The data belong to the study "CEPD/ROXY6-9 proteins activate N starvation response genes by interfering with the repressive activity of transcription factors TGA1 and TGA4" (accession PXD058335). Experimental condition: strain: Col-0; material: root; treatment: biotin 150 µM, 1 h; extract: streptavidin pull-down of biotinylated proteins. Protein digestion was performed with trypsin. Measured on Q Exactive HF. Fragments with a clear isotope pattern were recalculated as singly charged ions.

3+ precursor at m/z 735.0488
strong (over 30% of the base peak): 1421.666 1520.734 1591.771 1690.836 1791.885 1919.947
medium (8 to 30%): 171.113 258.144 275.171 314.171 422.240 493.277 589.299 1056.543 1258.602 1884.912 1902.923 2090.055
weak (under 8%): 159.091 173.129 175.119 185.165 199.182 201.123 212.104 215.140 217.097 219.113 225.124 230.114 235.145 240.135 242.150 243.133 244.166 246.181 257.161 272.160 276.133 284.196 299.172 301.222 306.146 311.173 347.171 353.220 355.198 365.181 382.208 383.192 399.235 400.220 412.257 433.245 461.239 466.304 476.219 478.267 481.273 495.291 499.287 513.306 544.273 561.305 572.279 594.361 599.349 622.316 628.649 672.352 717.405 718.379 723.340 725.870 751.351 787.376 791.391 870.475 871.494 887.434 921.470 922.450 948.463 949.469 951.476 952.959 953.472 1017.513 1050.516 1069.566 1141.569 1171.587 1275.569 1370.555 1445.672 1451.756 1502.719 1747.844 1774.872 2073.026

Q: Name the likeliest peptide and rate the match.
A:
1) LGIQTVAVYSDADRDSLH(ox)VK, probability 90%

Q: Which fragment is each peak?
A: 171.113 (b2); 173.129 (internal-TV-28); 201.123 (internal-TV); 212.104 (internal-QT-18); 230.114 (internal-QT); 242.150 (internal-IQ); 246.181 (y2); 272.160 (internal-TVA); 284.196 (b3); 299.172 (internal-GIQ); 382.208 (y3-17); 399.235 (y3); 400.220 (internal-GIQT); 412.257 (b4); 433.245 (internal-VAVY); 495.291 (b5-18); 513.306 (b5); 594.361 (b6-18); 599.349 (y5); 787.376 (y14-18^2); 870.475 (y7); 887.434 (y16-18^2); 951.476 (y17-18^2); 1056.543 (y9); 1258.602 (y11); 1421.666 (y12); 1502.719 (y13-18); 1520.734 (y13); 1591.771 (y14); 1690.836 (y15); 1774.872 (y16-17); 1791.885 (y16); 1902.923 (y17-17); 1919.947 (y17); 2073.026 (y19-17); 2090.055 (y19)

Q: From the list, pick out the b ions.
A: b2, b3, b4 and b5.